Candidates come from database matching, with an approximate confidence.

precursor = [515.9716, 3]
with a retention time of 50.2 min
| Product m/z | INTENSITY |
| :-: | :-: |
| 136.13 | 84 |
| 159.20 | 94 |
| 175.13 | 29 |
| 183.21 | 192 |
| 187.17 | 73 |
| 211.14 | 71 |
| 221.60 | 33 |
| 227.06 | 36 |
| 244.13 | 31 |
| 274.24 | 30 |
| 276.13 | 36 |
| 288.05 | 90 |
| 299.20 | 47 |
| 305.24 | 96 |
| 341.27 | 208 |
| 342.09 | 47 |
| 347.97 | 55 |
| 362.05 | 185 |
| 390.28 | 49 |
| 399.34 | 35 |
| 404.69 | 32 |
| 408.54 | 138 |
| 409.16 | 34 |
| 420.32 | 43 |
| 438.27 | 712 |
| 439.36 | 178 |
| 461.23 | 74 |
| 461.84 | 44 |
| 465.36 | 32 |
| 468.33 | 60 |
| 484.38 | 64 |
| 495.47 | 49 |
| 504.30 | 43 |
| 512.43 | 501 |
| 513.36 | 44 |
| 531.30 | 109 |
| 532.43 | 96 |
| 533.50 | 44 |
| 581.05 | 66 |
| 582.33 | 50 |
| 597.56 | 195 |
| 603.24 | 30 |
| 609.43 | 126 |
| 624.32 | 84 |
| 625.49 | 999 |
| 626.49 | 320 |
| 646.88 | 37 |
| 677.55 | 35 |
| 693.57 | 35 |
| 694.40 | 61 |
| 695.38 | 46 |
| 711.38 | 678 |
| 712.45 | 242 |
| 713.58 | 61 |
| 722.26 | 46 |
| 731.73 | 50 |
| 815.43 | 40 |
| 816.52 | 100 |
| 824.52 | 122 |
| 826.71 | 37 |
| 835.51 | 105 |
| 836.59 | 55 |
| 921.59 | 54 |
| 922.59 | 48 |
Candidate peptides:
  LRLEIPISGEPPPK - 99%
Calculated monoisotopic mass: 1544.8926 Da; Protein: Myosin-binding protein C, slow-type (MYBPC1, Q00872); Protein's organism: Homo sapiens; Order taken from the database: L1-L3, G9-E10, P13-K14
Ions assigned: 625.49 (b5); 438.27 (y4); 711.38 (y7); 512.43 (b4); 626.49 (b5 M+1); 712.45 (y7 M+1); 341.27 (y3); 362.05 (b6++); 439.36 (y4 M+1); 824.52 (y8); 835.51 (b7); 624.32 (y6); 484.38 (a4); 836.59 (b7 M+1); 921.59 (y9); 582.33 (y11++); 513.36 (b4 M+1); 420.32 (y4-H2O); 244.13 (y2)

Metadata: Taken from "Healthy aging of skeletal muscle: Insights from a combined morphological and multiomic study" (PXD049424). Origin (species): Homo sapiens. Experimental condition: material: skeletal muscle biopsy; clinical group: healthy (no neuromuscular disorder); extract: whole tissue protein lysate, tryptic digest. Digestion was done with trypsin. Recorded with HCD fragmentation (instrument: Orbitrap Fusion Lumos). Fragment tolerance: 0.5 m/z.